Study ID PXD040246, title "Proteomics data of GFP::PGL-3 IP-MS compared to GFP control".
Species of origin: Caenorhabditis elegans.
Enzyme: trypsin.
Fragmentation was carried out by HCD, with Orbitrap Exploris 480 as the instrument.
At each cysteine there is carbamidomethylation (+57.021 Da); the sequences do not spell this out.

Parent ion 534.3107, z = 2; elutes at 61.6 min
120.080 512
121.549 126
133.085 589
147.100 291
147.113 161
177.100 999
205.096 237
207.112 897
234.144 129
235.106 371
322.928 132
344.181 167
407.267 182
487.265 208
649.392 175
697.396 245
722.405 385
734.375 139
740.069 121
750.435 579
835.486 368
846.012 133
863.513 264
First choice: GFLTELFLK [99%]
Mods: none; Chemical formula: C53H82N10O13; Calculated monoisotopic mass: 1066.6063 Da; Precursor mass error: +0.5 ppm; Intensity explained: 44%; Bond coverage: 5 of 8; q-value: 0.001; Order not shown by the fragments: G1-F2, E5-L6, F7-L8
Interpreted peaks: 120.080 [Imm-F] | 147.113 [y1] | 177.100 [a2] | 205.096 [b2] | 344.181 [internal LTE] | 407.267 [y3] | 649.392 [y5] | 750.435 [y6] | 863.513 [y7]